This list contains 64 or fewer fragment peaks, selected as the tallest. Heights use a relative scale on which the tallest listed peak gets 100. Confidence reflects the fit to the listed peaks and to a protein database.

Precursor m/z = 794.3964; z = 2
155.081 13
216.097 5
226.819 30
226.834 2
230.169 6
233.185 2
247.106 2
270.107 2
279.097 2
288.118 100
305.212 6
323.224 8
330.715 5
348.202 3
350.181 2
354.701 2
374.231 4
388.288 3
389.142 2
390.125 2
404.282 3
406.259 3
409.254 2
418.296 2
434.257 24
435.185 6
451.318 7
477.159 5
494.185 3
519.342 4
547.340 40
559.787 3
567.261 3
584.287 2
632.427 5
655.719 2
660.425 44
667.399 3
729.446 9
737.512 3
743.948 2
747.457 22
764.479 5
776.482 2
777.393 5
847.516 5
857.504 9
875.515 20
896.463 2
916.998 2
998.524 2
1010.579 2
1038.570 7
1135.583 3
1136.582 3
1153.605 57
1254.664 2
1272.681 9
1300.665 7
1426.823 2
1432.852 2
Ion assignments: 288.118 -> y3; 435.185 -> y4; 434.257 -> b1; 547.340 -> b2; 660.425 -> b3; 747.457 -> b4; 875.515 -> b5; 1038.570 -> b6; 1153.605 -> b7; 1300.665 -> b8; 270.107 -> y3-H2O; 729.446 -> b4-H2O; 857.504 -> b5-H2O; 1135.583 -> b7-H2O; 1136.582 -> b7-NH3; 406.259 -> a1; 519.342 -> a2; 632.427 -> a3; 847.516 -> a5; 1010.579 -> a6; 1272.681 -> a8; 155.081 -> internal PG; 216.097 -> internal SQ; 279.097 -> internal YD; 494.185 -> internal SQYD; 305.212 -> cleaved tag
Top candidate: [TMTpro]-ELLSQYDFPGD (prob. 99%)
Mods: a TMTpro tag on the N-terminus; Share of listed intensity explained: 75%; Neutral mass: 1586.778 Da; Termini: one end was not made by the enzyme; Order taken from the database: P9-D11

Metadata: Peptides were produced with trypsin as the protease. MS instrument: Orbitrap Fusion Lumos.